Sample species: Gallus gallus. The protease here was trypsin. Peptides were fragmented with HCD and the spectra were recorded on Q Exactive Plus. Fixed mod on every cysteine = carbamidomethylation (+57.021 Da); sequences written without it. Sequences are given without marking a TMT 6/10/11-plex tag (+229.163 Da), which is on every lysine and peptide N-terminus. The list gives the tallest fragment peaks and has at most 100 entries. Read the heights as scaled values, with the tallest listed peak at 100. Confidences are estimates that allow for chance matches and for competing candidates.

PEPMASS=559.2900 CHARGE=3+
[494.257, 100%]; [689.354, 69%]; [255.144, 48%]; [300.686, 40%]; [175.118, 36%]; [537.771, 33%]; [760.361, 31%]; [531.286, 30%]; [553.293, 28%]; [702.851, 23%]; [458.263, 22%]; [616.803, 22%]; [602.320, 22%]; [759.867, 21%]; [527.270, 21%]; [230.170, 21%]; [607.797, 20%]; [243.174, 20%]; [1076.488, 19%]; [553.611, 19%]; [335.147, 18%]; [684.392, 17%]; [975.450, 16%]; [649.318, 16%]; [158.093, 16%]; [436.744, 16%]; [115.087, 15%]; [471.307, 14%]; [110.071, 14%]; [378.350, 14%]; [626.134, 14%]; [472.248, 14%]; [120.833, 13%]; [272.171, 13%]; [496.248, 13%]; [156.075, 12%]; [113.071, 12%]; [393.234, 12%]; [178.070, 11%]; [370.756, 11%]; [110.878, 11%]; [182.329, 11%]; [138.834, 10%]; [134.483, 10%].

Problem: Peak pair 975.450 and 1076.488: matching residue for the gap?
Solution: For a gap of 101.038, the match is threonine (T), with residue mass 101.048.

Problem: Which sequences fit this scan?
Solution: VRDTGNDSASTAPR
Match confidence: 0.99

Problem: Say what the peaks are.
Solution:
b7++	494.257
y7	689.354
y2-NH3	255.144
b3++	300.686
y1	175.118
b8++	537.771
y5	531.286
precursor-H2O+++	553.293
b12++	702.851
b10++	616.803
y6	602.320
whole tag	230.170
b10-H2O++	607.797
b2++	243.174
y11	1076.488
precursor-NH3+++	553.611
b4-NH3	684.392
y10	975.450
y1-NH3	158.093
b6++	436.744
y2	272.171

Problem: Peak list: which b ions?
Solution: b2, b3, b6, b7, b8, b10 and b12.

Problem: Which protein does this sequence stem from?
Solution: Oxidation resistance protein 1 (OXR1, A0A8V0YI40), residues 399 to 412.